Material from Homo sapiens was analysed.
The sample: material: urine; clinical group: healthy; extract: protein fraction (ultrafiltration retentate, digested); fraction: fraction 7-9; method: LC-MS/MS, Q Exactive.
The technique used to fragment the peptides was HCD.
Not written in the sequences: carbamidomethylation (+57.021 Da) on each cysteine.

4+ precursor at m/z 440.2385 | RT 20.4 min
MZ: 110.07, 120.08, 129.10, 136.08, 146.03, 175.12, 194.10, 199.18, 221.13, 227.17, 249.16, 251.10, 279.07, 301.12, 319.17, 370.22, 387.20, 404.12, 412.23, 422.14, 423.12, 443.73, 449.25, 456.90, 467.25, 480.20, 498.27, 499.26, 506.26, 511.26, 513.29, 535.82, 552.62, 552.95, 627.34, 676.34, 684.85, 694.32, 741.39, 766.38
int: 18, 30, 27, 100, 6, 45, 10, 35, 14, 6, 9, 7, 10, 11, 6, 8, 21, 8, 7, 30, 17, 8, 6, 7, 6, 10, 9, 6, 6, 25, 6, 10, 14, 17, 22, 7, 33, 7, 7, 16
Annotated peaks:
- y1 +R, 175.12
- y3 +PD, 387.20
- y3(2+), 194.10
- y7, 741.39
- y8(2+) +R, 449.25
- y9(2+) +K, 513.29
- y11(2+) +NN, 627.34
- y12(2+) +D, 684.85
- y12(3+), 456.90
- y13(2+) +Y, 766.38
- y13(3+), 511.26
- b2 +LI, 227.17
- y12-NH3(2+), 676.34
- a2, 199.18
- Imm-Y, 136.08
Best hit: LIYDNNKRPSGIPDR
Posterior probability: 99%
Close rivals: none
Formula: C76H124N24O24 | Monoisotopic mass: 1756.9220 Da | Intensity explained: 54% | Bond coverage: 8 of 14 | Source protein: Immunoglobulin lambda variable 1-51 (IGLV1-51, P01701) | Residues: 67-81 | Observed mass: 1756.925 Da